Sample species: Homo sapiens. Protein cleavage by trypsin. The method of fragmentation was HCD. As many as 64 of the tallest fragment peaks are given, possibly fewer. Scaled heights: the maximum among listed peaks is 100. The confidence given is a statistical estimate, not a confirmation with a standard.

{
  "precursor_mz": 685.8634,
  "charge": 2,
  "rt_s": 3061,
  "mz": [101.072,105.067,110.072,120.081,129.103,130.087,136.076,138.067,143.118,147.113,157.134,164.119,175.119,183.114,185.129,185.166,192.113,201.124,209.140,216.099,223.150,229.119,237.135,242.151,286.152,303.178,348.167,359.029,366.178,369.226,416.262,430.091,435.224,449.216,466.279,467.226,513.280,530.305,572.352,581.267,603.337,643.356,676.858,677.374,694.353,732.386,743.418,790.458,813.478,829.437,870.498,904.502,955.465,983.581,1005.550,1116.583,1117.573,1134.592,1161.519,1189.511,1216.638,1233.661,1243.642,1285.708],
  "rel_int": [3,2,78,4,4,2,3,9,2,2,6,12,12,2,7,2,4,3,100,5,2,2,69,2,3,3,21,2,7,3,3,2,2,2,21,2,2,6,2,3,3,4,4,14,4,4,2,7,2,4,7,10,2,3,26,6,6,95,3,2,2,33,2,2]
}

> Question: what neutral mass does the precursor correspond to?
The neutral mass is 1369.712 Da, from (m/z − 1.00728) × 2.

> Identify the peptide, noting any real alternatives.
HVETNLFNIQR, probability 0.99

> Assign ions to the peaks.
101.072 imm Q, 110.072 imm H, 120.081 imm F, 175.119 y1, 201.124 internal VE-28, 209.140 a2, 216.099 internal TN, 229.119 internal VE, 237.135 b2, 242.151 internal IQ, 286.152 y2-17, 303.178 y2, 348.167 b3-18, 366.178 b3, 416.262 y3, 449.216 b4-18, 467.226 b4, 513.280 y4-17, 530.305 y4, 581.267 b5, 676.858 precursor-18^2, 677.374 y5, 694.353 b6, 790.458 y6, 904.502 y7, 955.465 b8, 1005.550 y8, 1116.583 y9-18, 1117.573 y9-17, 1134.592 y9, 1216.638 y10-17, 1233.661 y10

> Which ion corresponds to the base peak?
The signal at m/z 209.140 is annotated a2: the first 2 residues (HV), charge 1+, minus CO.

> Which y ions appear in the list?
y1, y2, y3, y4, y5, y6, y7, y8, y9 and y10.

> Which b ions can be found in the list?
b2, b3, b4, b5, b6 and b8.

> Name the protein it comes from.
Villin-like protein (VILL, O15195), residues 126 to 136.